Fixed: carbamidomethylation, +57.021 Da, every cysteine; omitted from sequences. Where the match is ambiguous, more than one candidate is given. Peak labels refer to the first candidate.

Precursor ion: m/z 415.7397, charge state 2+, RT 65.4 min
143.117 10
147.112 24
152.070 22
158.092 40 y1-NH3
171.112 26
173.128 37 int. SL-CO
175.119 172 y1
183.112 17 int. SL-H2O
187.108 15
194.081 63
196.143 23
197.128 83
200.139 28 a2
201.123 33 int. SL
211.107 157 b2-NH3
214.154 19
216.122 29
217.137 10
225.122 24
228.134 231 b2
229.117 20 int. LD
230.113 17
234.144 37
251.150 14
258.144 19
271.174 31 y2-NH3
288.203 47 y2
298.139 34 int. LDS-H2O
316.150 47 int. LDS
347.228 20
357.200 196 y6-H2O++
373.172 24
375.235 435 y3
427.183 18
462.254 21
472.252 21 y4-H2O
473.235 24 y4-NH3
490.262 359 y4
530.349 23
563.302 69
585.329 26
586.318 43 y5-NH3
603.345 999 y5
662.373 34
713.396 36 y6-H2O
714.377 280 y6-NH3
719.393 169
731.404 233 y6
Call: VQLDSLR
Estimated confidence: 99%
Formula: C35H63N11O12
Theoretical neutral mass: 829.4658 Da
Precursor error: -1.1 ppm
Matched intensity: 81%
Bonds covered: 6 of 6
Protein's organism: Bdellovibrio bacteriovorus
Order not fixed by the main ion series: none

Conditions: Sample details: organism: Bdellovibrio bacteriovorus; material: cells; extract: whole cell extract; method: Q Exactive, HCD, 120 min gradient. Protein digestion was performed with trypsin. Fragmentation | HCD.